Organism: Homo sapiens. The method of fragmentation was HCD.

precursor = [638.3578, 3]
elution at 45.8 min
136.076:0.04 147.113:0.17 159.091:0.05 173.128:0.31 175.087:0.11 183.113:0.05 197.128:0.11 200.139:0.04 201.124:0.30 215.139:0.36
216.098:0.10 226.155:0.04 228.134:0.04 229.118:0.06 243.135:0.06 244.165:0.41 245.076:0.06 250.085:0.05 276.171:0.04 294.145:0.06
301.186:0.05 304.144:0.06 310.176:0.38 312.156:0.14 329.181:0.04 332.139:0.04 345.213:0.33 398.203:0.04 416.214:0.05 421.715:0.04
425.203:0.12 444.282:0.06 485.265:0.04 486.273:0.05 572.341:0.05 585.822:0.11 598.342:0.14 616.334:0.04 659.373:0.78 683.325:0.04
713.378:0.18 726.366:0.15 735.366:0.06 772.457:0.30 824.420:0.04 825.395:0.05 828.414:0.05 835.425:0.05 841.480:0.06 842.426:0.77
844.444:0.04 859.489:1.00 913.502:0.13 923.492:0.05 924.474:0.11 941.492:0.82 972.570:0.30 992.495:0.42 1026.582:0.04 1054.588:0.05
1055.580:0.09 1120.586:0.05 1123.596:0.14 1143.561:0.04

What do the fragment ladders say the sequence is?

A neutral mass of 1912.052 Da follows from the precursor at m/z 638.3578 with charge 3+.

The y-ion series, read from the C-terminus, with a start of 19.018 (water plus a proton):
y1 147.113: +128.095 = K
y2 244.165: +97.052 = P
y3 345.213: +101.048 = T
y4 444.282: +99.069 = V
y5 572.341: +128.059 = Q
y6 659.373: +87.032 = S
y7 772.457: +113.084 = L/I
y8 859.489: +87.032 = S
y9 972.570: +113.081 = L/I
Subtracting the last y ion from MH+: 940.49 = a gap that this step does not resolve

Start at 1.007 (a proton) and follow the b series from the N-terminus:
b 485.265: +484.258 = a gap that this step does not resolve
b 713.378: +228.113 = possibly D + L/I, or E + V, or M + P (order not shown)
b 842.426: +129.048 = E
b 941.492: +99.066 = V
b 1054.588: +113.096 = L/I

These steps get as far as (484.258 Da)(228.113 Da)EVLSLSQVTPK, leaving the gaps open. L stands for leucine or isoleucine, which have the same mass.

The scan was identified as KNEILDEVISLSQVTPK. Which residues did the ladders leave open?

484.258 Da is KNEI, whose residues add up to 484.265.
228.113 Da is LD, whose residues add up to 228.111.
The peptide's calculated mass is 1912.052 Da.

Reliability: confident, 99%
Peak labels:
y1 +K: 147.11
y2 +P: 244.17
y3 +T: 345.21
y4 +V: 444.28
y5 +Q: 572.34
y6 +S: 659.37
y7 +L: 772.46
y8 +S: 859.49
y9 +I: 972.57
b4: 485.27
b6 +LD: 713.38
b7 +E: 842.43
b7(2+): 421.72
b8 +V: 941.49
b9 +I: 1054.59
y2-H2O: 226.16
y8-H2O: 841.48
b7-H2O: 824.42
b7-NH3: 825.40
b8-H2O: 923.49
b8-NH3: 924.47
b10-H2O: 1123.60
a8: 913.50
a9: 1026.58
int. IS-CO: 173.13
int. IS-H2O: 183.11
int. QV-CO: 200.14
int. IS: 201.12
int. EI-CO: 215.14
int. SQ: 216.10
int. QV: 228.13
int. LD: 229.12
int. EI: 243.14
int. DE: 245.08
int. LSQ: 329.18
int. SLSQ: 416.21